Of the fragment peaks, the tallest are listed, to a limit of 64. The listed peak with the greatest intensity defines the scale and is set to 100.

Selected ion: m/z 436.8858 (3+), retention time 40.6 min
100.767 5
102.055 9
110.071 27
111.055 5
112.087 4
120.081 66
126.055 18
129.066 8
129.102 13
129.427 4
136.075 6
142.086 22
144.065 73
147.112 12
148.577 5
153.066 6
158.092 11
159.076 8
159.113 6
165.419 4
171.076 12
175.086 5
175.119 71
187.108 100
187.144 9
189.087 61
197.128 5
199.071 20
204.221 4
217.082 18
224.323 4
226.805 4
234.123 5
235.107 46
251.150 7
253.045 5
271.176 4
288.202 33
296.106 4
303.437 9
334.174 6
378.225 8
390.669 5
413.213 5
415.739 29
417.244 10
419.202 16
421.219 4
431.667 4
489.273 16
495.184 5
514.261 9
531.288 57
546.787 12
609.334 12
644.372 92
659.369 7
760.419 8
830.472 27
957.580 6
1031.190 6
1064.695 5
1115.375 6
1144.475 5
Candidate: DTDFK[+58.0055]LNELR, medium, 75%
Measured neutral mass: 1307.636 Da
Fragment assignments:
- immonium E, 102.055
- immonium R-NH3, 112.087
- immonium F, 120.081
- y1-NH3, 158.092
- y1, 175.119
- a2, 189.087
- b2-H2O, 199.071
- b2, 217.082
- y2-NH3, 271.176
- y2, 288.202
- int. FK[+58.0055], 334.174
- y6 2+, 415.739
- y3, 417.244
- y7 2+, 489.273
- y4-NH3, 514.261
- y4, 531.288
- y8 2+, 546.787
- y5, 644.372
- y6, 830.472

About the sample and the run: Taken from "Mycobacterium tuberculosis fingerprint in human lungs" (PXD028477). Species in the dataset: Homo sapiens and Mycobacterium tuberculosis H37Rv. Sample details: material: exhaled breath condensate; extract: total protein, trypsin digest. Proteolytic enzyme: trypsin. Which instrument? Q Exactive HF-X.